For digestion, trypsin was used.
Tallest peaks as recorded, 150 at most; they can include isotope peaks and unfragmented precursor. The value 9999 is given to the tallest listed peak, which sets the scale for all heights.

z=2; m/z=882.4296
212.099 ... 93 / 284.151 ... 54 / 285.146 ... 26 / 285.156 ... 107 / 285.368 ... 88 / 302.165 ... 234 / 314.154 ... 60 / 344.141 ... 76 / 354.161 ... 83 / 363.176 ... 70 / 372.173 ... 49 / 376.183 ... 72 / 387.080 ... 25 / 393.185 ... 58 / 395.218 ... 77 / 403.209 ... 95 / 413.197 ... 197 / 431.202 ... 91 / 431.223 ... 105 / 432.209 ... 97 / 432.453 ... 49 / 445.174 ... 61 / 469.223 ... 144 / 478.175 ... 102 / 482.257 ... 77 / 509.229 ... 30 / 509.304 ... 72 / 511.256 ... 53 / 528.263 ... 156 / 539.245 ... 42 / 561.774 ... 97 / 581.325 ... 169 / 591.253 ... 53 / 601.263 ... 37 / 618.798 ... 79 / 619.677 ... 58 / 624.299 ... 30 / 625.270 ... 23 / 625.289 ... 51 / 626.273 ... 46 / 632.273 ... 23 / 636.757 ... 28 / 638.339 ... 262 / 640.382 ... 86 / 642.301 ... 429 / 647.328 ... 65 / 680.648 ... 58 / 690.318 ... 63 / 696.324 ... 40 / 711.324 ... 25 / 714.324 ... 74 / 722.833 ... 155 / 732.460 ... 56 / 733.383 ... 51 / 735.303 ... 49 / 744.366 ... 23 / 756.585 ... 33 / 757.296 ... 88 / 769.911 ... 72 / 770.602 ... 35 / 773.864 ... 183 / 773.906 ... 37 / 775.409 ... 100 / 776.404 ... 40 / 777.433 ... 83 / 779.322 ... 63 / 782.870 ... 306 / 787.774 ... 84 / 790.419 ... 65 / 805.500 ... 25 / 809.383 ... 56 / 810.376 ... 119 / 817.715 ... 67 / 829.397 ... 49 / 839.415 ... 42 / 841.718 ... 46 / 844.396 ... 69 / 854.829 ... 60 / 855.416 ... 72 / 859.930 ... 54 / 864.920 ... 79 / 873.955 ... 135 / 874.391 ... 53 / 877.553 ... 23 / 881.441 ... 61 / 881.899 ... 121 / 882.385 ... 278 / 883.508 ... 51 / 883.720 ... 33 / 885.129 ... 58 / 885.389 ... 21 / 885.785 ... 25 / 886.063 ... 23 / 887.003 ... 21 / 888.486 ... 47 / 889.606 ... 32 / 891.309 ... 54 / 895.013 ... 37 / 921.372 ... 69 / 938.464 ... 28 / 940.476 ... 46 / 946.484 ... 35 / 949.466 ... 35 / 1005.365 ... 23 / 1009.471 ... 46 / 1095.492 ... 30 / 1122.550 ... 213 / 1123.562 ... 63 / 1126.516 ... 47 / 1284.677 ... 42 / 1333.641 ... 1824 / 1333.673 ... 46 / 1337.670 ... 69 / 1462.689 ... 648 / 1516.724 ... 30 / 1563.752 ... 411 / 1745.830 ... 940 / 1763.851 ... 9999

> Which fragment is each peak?
302.17 b3 | 413.20 b4-H2O | 482.26 y4 | 528.26 b5 | 561.77 y10^2 | 581.33 y5 | 618.80 y11^2 | 624.30 b6-H2O | 625.27 b6-NH3 | 638.34 y6 | 642.30 b6 | 722.83 y13-H2O^2 | 773.86 y14-NH3^2 | 775.41 y7 | 809.38 b15^2 | 938.46 y8 | 1122.55 y10 | 1123.56 y10 isotope | 1126.52 b10 | 1333.64 y12 | 1462.69 y13 | 1516.72 b14 | 1563.75 y14 | 1763.85 prec

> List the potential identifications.
SLTEPNPSYHGVSFTK
ID confidence: confident

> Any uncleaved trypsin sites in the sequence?
The peptide contains none.

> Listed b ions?
b3, b5, b6, b10, b14 and b15.

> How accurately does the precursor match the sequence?
With a calculated m/z of 882.4336, the error comes to -4.5 ppm.